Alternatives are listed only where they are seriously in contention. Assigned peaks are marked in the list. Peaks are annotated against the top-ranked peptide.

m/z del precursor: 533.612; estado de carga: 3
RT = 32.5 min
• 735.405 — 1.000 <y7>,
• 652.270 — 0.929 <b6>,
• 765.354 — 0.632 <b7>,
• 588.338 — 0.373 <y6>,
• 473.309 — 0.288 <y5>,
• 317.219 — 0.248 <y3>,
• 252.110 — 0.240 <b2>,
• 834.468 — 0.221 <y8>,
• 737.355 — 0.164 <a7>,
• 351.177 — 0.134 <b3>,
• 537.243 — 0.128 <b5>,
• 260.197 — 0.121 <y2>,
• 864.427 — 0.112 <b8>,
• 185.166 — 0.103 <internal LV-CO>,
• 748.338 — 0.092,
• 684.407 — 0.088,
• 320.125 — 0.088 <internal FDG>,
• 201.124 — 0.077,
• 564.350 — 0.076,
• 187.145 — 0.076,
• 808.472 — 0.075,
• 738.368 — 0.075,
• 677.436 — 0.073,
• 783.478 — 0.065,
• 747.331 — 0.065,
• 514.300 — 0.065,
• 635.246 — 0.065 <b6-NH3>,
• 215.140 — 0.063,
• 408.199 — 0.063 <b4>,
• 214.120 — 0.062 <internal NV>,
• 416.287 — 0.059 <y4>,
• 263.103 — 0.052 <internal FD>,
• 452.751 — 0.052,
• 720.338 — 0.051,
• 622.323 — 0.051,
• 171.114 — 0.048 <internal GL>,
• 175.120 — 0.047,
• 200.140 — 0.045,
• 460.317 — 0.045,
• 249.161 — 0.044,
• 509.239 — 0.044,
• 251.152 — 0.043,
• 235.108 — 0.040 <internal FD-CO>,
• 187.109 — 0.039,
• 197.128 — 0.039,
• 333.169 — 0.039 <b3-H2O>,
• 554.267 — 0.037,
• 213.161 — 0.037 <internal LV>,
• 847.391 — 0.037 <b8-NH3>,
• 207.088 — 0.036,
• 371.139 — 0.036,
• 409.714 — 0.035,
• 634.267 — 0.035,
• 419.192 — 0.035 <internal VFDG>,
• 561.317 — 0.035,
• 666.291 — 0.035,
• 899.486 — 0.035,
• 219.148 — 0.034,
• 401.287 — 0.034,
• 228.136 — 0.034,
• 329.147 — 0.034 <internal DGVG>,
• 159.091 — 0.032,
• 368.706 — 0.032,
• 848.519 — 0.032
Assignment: HNVGEDLVFDGVGLK
Certainty: very strong, 99%
Competing matches: none in contention
Modified residues: none
Chemical formula: C71H111N19O23
Theoretical neutral mass: 1597.8100 Da
Share of listed intensity explained: 74%
Bonds covered: 12 of 14
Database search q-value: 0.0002
Observed mass: 1597.814 Da
Stretches of unproven order: H1-N2, L14-K15

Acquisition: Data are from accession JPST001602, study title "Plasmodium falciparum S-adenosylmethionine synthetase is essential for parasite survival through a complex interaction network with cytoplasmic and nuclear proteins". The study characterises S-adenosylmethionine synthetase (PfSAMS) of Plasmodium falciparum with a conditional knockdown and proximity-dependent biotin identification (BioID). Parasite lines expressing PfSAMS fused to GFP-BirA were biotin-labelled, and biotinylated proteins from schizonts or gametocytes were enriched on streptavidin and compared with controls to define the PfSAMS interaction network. Experimental condition: organism: Plasmodium falciparum; strain: NF54; extract: streptavidin pull-down of biotinylated proteins; method: nanoLC-MS/MS Orbitrap Exploris 480 DDA positive mode. The digest was prepared with trypsin. Fragmentation mode: HCD.